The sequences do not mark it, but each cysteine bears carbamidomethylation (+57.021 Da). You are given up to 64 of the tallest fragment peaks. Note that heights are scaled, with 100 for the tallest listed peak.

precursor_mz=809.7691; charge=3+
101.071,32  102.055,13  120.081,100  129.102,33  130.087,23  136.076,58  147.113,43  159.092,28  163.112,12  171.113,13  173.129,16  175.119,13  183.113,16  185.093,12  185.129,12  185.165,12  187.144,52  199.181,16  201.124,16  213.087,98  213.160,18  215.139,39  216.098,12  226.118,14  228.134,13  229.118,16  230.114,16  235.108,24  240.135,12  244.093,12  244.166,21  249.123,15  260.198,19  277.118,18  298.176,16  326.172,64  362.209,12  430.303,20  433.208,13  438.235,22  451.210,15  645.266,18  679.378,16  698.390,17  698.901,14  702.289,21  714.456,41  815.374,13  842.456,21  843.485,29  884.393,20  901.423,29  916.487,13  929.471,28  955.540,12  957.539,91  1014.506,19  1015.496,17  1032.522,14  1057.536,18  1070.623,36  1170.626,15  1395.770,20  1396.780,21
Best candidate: QYQNQGLSLPDLINEGNLGLIK, 90%
Modified residues: none; Calculated monoisotopic mass: 2426.2805 Da; Precursor mass error: +2.0 ppm; Explained intensity: 44%; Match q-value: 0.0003; Measured neutral mass: 2426.285 Da
Explained peaks: y1 147.11, y2 260.20, y3(2+) 187.14, y4 430.30, y7 714.46, y9 957.54, y10 1070.62, y13(2+) 698.39, b9 1032.52, y1-18 129.10, y1-17 130.09, b5-17 645.27, b6-17 702.29, b7-17 815.37, b8-18 901.42, b9-18 1014.51, b9-17 1015.50, a1 101.07, int. SLP 298.18, int. LPD 326.17, imm(E) 102.06, imm(Y) 136.08
Likely interfering peptide: FESFFLSSTQAQQSYLQGFSK/3 at m/z 810.73, with b2 277.12, y4 438.24, y6 679.38, y8 929.47, y9 1057.54

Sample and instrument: Digest: trypsin. The peptide ions were fragmented by HCD.